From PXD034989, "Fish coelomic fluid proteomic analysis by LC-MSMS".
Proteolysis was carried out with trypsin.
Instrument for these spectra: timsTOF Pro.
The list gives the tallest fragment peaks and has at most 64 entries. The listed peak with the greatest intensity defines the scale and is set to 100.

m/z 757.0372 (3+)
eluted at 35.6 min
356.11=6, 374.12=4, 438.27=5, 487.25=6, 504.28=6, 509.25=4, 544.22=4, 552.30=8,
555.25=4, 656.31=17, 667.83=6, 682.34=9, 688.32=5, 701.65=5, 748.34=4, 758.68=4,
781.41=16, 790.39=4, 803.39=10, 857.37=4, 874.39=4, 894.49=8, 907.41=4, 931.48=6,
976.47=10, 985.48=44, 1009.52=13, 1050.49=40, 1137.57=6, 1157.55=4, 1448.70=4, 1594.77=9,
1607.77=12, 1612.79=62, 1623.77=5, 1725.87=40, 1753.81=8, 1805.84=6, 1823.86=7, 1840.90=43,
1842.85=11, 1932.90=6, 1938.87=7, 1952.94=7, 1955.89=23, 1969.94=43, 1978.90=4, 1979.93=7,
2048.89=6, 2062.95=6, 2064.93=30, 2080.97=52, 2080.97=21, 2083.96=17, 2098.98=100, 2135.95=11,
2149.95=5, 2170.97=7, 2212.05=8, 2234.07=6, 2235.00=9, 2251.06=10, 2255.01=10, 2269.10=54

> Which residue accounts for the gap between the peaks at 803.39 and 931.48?
Measured gap 128.09 versus residue mass 128.09: a match to lysine (K).

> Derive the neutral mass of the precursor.
The value is 2268.090 Da, the product of (m/z − 1.00728) and 3.

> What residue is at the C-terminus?
Lysine, i.e. K.

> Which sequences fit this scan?
GLEEDITSIHQDKPSDQTQK - 0.99

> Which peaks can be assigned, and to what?
EED-H2O internal = 356.11, EED internal = 374.12, y(4)-NH3 = 487.25, y(4) = 504.28, HQDK internal = 509.25, b(5) = 544.22, y(11)^2 = 656.31, y(6)-H2O = 688.32, y(7) = 803.39, y(8) = 931.48, y(17)-H2O^2 = 976.47, y(17)^2 = 985.48, y(10)-NH3 = 1157.55, b(13)-H2O = 1448.70, y(14)-H2O = 1594.77, y(14) = 1612.79, y(15) = 1725.87, y(16)-NH3 = 1823.86, y(16) = 1840.90, y(17) = 1969.94, y(18)-H2O = 2080.97, y(18) = 2098.98, y(19) = 2212.05, precursor = 2269.10
Apparently also in the isolation window: TSQNSELNNM[+15.9949]QDLVEDYKK (3+), giving y(3) = 438.27, y(5) = 682.34, y(6) = 781.41, b(8) = 874.39, y(7) = 894.49, y(8) = 1009.52, y(9) = 1137.57, y(16) = 1955.89, y(17) = 2083.96